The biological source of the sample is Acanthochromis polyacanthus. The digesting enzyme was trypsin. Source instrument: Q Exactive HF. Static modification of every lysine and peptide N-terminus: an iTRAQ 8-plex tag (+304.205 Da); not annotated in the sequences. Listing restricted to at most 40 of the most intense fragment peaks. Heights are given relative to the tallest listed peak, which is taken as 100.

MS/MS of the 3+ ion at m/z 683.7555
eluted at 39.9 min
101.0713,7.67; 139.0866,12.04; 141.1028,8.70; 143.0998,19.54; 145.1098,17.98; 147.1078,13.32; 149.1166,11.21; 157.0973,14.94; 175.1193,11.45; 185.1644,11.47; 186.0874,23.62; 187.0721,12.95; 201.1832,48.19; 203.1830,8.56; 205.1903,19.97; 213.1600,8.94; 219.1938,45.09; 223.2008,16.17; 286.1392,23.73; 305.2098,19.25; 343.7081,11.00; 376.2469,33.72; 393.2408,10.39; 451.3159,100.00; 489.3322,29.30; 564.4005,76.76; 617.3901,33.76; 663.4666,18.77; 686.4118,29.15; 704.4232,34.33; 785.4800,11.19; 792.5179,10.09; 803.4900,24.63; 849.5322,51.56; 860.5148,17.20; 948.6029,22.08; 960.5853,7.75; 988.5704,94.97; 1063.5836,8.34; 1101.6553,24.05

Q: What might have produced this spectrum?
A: ALQSVGQIVGEVLK
Confidence: secure

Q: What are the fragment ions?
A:
y1: 451.3159
b7: 988.5704
y2: 564.4005
y5: 849.5322
b4: 704.4232
b3: 617.3901
b1: 376.2469
b2: 489.3322
b4-H2O: 686.4118
b5: 803.4900
b8: 1101.6553
internal VGE: 286.1392
internal GQ: 186.0874
y6: 948.6029
whole tag: 305.2098
y3: 663.4666
b6: 860.5148
internal VG: 157.0973
internal GE: 187.0721
internal IV-CO: 185.1644
b5-H2O: 785.4800
y4: 792.5179
internal IV: 213.1600
Q immonium: 101.0713

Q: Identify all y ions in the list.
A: y1, y2, y3, y4, y5 and y6.

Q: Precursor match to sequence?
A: A theoretical m/z of 683.7558 puts the error at -0.4 ppm.